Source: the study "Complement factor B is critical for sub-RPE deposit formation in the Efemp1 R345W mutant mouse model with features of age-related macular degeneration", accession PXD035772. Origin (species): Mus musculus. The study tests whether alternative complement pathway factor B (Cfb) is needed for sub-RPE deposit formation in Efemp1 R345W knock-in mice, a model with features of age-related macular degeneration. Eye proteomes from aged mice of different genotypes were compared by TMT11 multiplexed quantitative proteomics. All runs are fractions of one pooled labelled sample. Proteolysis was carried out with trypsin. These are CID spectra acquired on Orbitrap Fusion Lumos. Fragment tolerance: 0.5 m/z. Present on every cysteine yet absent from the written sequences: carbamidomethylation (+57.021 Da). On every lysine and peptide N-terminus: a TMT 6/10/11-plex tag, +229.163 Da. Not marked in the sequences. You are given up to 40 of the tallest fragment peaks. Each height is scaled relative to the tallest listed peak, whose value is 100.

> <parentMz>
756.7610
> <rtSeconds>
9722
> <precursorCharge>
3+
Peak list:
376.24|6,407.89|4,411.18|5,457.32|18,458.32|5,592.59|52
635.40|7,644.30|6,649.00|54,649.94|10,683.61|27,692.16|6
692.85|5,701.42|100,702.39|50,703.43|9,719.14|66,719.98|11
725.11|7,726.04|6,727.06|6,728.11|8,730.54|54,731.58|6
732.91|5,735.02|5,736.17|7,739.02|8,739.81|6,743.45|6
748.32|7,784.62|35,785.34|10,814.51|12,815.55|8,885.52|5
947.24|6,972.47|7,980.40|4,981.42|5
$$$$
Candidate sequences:
#1 NLPPQEQM(+15.99)ISALPDIK: strong
Share of listed intensity explained: 68%
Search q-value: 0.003
Protein: Protein phosphatase 1G (Ppm1g, Q61074)
Precursor neutral mass: 2267.261 Da
Marked peaks:
  701.42 y4
  719.14 b11-H2O 2+
  649.00 b9 2+
  592.59 b8 2+
  702.39 y4 13C
  784.62 b12 2+
  683.61 b10-H2O 2+
  457.32 b2
  814.51 y5
  728.11 b11 2+
  815.55 y5 13C
  376.24 y1
  458.32 b2 13C
  885.52 y6
  407.89 y5 2+